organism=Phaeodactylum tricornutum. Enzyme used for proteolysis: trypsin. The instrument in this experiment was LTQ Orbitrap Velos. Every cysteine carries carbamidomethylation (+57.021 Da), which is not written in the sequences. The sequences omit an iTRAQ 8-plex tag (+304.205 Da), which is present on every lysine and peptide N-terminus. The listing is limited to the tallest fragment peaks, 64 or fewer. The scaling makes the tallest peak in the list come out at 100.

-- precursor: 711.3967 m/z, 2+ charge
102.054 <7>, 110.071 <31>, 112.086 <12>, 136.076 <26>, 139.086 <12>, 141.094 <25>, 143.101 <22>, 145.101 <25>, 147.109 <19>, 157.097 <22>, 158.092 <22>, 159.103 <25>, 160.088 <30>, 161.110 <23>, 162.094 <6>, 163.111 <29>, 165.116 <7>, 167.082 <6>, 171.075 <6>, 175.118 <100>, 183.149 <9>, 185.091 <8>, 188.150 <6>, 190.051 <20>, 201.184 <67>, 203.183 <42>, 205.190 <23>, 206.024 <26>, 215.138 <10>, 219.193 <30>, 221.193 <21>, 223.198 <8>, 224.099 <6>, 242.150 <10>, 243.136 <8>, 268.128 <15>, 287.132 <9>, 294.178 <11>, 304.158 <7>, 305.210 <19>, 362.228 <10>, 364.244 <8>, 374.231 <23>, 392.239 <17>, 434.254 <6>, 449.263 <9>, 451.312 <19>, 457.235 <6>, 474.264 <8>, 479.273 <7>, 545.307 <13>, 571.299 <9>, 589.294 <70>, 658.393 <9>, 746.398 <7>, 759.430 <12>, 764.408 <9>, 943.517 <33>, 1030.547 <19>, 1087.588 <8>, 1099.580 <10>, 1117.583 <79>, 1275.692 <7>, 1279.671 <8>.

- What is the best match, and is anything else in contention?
  1) SSPSTLAGLER: 99%

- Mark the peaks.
  102.054: immonium E; 112.086: immonium R-NH3; 158.092: y1-NH3+; 175.118: y1+; 242.150: LAG internal; 287.132: y2-NH3+; 304.158: y2+; 305.210: whole tag; 364.244: a1+; 392.239: b1+; 457.235: y4-NH3+; 474.264: y4+; 479.273: b2+; 545.307: y5+; 658.393: y6+; 746.398: b5-H2O+; 759.430: y7+; 764.408: b5+; 943.517: y9+; 1030.547: y10+

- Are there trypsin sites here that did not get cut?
  Missed cleavages: none.

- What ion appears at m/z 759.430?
  The peak at m/z 759.430 is y7+: the last 7 residues (TLAGLER), charge 1+.